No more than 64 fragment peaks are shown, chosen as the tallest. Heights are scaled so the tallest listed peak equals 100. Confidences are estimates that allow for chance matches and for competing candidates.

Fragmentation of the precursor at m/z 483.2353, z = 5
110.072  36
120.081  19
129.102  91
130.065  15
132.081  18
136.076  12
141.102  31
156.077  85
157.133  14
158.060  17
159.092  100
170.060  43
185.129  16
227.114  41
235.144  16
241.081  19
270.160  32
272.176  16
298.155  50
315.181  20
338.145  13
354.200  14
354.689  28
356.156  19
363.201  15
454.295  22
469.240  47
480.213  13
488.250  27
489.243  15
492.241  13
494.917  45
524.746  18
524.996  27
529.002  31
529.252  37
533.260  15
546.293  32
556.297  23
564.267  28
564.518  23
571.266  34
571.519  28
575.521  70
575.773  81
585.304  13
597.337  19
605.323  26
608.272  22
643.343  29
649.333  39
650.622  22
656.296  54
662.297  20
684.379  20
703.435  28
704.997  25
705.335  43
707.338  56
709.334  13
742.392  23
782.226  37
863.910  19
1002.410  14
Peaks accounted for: [(156.077, "y1 +H"), (227.114, "y2 +A"), (356.156, "y3 +E"), (469.240, "y4 +L"), (597.337, "y5 +K"), (363.201, "y6^2 +Q"), (492.241, "y8^2 +EE"), (556.297, "y9^2 +K"), (649.333, "y10^2 +W"), (494.917, "y12^3 +GQ"), (533.260, "y13^3 +D"), (863.910, "y14^2 +E"), (662.297, "y16^3 +EE"), (704.997, "y17^3 +K"), (338.145, "y3-H2O"), (354.200, "y6-H2O^2"), (354.689, "y6-NH3^2"), (272.176, "a2"), (110.072, "imm. H"), (159.092, "imm. W"), (705.335, "y17^3+i")]
Rank 1: LWKEEEDGQWKEEQKLEAH [99%]
Modifications: none; Formula: C107H158N28O36; Calculated mass: 2411.1394 Da; Share of listed intensity explained: 35%; Backbone bonds with an ion: 14 of 18; Source protein: Protein SEC13 homolog (SEC13, P55735); Residues: 193-211; Neutral mass: 2411.140 Da

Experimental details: Origin (species): Homo sapiens. Fragmentation was carried out by HCD.